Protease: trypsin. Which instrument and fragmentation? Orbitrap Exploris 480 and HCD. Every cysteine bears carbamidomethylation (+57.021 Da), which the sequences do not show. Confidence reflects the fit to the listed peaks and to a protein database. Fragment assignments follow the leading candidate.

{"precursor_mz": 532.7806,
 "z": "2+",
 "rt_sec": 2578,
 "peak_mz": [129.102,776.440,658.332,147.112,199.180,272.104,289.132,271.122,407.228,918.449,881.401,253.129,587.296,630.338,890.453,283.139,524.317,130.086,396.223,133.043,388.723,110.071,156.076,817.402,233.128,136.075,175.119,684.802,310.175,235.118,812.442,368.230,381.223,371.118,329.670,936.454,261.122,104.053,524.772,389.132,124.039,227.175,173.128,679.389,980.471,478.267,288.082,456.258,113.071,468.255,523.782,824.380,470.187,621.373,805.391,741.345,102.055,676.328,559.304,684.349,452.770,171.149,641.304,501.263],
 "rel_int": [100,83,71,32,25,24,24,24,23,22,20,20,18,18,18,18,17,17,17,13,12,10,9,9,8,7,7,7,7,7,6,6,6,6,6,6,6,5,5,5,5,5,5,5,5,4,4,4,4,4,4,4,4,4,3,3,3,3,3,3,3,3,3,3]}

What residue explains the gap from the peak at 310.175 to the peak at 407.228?
Here the gap is 97.053, a match for proline (P) with its residue mass of 97.053.

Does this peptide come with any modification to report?
No modification to report.

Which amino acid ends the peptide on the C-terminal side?
K = lysine.

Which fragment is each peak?
y1 +K = 147.112, y2 +Y = 310.175, y3 +P = 407.228, y4 +A = 478.267, b4 = 456.258, b5 +M = 587.296, b6 +A = 658.332, b6++ = 329.670, b8 +PY = 918.449, y1-H2O = 129.102, y1-NH3 = 130.086, b6-NH3 = 641.304, a5 = 559.304, a6 = 630.338, a8 = 890.453, M immonium = 104.053, Y immonium = 136.075

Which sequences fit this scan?
RDLAMAPYK, probability 99%

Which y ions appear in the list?
y1, y2, y3 and y4.